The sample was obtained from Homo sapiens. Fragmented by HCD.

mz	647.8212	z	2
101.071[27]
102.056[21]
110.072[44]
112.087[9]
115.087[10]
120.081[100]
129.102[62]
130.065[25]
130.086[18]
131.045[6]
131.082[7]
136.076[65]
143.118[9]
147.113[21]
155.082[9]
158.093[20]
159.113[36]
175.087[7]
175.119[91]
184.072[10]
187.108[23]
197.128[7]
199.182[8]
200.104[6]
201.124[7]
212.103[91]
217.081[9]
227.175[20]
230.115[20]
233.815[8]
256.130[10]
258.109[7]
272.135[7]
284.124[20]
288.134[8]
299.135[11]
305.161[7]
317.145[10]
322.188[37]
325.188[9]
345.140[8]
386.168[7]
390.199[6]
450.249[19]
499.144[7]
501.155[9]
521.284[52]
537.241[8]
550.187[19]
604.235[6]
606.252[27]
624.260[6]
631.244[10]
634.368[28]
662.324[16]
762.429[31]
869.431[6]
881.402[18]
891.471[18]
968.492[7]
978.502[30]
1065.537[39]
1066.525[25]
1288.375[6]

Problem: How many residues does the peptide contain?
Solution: It contains 11 residues.

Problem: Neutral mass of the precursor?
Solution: The value is 1293.628 Da, the product of (m/z − 1.00728) and 2.

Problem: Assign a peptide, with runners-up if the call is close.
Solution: {"[Carbamyl]-SVSSEQLAQFR": 0.99}

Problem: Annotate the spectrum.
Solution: 175.119 (y1 +R), 322.188 (y2 +F), 450.249 (y3 +Q), 521.284 (y4 +A), 634.368 (y5 +L), 762.429 (y6 +Q), 891.471 (y7 +E), 978.502 (y8 +S), 1065.537 (y9 +S), 131.045 (b1 +[Carbamyl]-S), 230.115 (b2 +V), 317.145 (b3 +S), 158.093 (y1-NH3), 305.161 (y2-NH3), 212.103 (b2-H2O), 299.135 (b3-H2O), 386.168 (b4-H2O), 159.113 (internal-VS-CO), 187.108 (internal-VS), 200.104 (internal-AQ), 217.081 (internal-SE), 258.109 (internal-EQ), 345.140 (internal-SEQ), 101.071 (Q immonium), 102.056 (E immonium), 112.087 (R-NH3 immonium), 120.081 (F immonium)

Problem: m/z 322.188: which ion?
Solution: The ion y2 gives the peak at m/z 322.188; it corresponds to the last 2 residues (FR), charge 1+.

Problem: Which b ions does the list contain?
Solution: b1, b2 and b3.

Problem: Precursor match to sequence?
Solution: Theoretical m/z = 647.8229, thus error = -2.7 ppm.

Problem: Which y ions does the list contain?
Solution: y1, y2, y3, y4, y5, y6, y7, y8 and y9.